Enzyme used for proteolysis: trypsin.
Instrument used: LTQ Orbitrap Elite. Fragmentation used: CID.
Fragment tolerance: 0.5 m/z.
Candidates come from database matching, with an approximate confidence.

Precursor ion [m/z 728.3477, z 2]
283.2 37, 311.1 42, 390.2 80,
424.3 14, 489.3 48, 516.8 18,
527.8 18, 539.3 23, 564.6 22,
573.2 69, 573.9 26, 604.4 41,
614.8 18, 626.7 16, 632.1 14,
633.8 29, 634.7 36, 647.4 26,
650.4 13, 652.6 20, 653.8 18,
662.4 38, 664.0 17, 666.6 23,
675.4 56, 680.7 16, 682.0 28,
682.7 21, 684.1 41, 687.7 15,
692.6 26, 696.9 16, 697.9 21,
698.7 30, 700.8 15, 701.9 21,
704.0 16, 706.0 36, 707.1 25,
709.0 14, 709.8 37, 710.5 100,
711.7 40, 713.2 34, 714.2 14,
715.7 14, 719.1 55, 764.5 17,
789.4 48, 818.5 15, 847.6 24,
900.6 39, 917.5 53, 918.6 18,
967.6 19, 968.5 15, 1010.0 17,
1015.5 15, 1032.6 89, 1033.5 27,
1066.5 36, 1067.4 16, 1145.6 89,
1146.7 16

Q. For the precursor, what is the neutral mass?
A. 1454.681 Da, the result of (m/z minus 1.00728) times 2.

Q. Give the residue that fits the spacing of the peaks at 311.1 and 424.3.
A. Between the peaks lies a gap of 113.2, matching leucine or isoleucine (L/I), for which the residue mass is 113.1.

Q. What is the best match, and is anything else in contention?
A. YFIDQNADVSQR - 99%

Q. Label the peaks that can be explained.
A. y10 (1145.6); y9 (1032.6); y3 (390.2); y10++ (573.2); y6 (675.4); p-H2O++ (719.1); y8 (917.5); y7 (789.4); y4 (489.3); b2 (311.1); y5 (604.4); a2 (283.2); b9 (1066.5); y9 isotope (1033.5); b4 (539.3); b8 (967.6); y9++ (516.8); y8 isotope (918.6); b9 isotope (1067.4); y10 isotope (1146.7); b8 isotope (968.5); y9-NH3 (1015.5); b3 (424.3); b5-NH3 (650.4)

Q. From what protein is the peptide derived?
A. Ribosomal RNA small subunit methyltransferase E (TMSFP482_15000, A0A5S9EV80), residues 7 to 18; number of other genes with the same peptide: 6.

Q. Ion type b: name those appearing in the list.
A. b2, b3, b4, b8 and b9.

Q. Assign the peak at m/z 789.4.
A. Ion y7 is the peak at m/z 789.4: the last 7 residues (NADVSQR), charge 1+.

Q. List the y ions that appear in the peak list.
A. y3, y4, y5, y6, y7, y8, y9 and y10.